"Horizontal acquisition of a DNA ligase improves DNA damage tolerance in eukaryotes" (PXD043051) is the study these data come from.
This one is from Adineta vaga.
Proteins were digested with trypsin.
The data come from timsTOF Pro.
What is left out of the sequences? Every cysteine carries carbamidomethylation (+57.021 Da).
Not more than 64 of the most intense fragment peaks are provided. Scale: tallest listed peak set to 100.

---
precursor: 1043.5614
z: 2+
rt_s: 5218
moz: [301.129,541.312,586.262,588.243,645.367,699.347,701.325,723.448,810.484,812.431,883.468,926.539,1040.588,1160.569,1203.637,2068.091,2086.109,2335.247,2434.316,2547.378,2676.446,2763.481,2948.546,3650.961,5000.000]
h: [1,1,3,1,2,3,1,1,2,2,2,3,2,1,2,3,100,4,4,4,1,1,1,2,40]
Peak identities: y7 = 645.367, y10 = 926.539, y11 = 1040.588, y12 = 1203.637, b2 = 301.129, b5 = 586.262, b6 = 699.347, b7 = 812.431, b8 = 883.468, b10 = 1160.569, precursor = 2086.109
Peptide call: HYGIDILAYNPLAGGVLSGR
How sure: fairly confident
Formula: C95H148N26O27; Calculated monoisotopic mass: 2085.1007 Da; Precursor error: +3.6 ppm; Share of listed intensity explained: 64%; Backbone bonds with an ion: 8 of 19; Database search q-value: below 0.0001; Protein match: NADP-dependent oxidoreductase domain-containing protein (OKA104_LOCUS15072, A0A815JA75)